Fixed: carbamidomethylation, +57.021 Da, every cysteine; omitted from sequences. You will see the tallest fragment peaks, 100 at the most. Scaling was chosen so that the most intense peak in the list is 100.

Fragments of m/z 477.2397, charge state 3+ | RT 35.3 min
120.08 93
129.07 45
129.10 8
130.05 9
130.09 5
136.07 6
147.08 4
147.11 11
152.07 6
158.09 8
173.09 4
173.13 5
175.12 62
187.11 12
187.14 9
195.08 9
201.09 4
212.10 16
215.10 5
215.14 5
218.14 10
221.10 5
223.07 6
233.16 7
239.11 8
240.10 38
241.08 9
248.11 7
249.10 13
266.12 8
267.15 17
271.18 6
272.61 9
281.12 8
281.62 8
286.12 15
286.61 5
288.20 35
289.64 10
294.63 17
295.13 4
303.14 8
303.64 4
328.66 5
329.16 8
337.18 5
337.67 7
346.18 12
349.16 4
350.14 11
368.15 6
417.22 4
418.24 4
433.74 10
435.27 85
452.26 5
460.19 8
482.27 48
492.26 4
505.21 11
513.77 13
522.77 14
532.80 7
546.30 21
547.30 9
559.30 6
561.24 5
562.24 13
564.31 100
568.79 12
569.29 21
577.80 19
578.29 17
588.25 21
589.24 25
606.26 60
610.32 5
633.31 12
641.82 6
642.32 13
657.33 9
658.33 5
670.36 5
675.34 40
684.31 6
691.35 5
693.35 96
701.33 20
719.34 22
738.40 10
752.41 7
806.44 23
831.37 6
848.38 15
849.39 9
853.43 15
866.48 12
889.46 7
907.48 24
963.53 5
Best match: EQQHTLEEFIR [99%]
Mods: none
Share of listed intensity explained: 57%
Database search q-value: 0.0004
Organism: Caenorhabditis elegans
Order taken from the database: E1-Q3
Explained peaks: 120.08 -> immonium F | 158.09 -> y1-NH3 | 175.12 -> y1 | 187.14 -> internal TL-CO | 215.14 -> internal TL | 218.14 -> y3^2 | 221.10 -> internal HT-H2O | 239.11 -> internal HT | 240.10 -> b2-H2O | 241.08 -> b2-NH3 | 266.12 -> internal QH | 271.18 -> y2-NH3 | 288.20 -> y2 | 303.64 -> b5-H2O^2 | 368.15 -> b3-H2O | 418.24 -> y3-NH3 | 435.27 -> y3 | 505.21 -> b4-H2O | 513.77 -> y8-H2O^2 | 522.77 -> y8^2 | 546.30 -> y4-H2O | 564.31 -> y4 | 577.80 -> y9-H2O^2 | 578.29 -> y9-NH3^2 | 606.26 -> b5-H2O | 641.82 -> y10-H2O^2 | 642.32 -> y10-NH3^2 | 675.34 -> y5-H2O | 693.35 -> y5 | 719.34 -> b6-H2O | 806.44 -> y6 | 848.38 -> b7-H2O | 907.48 -> y7

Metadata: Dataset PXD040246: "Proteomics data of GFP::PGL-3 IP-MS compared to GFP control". Species of origin: Caenorhabditis elegans. Sample details: material: embryos; treatment: heat stress (26 °C); extract: GFP-Trap immunoprecipitation. The digestion used trypsin. Instrument: Orbitrap Exploris 480 (fragmentation by HCD).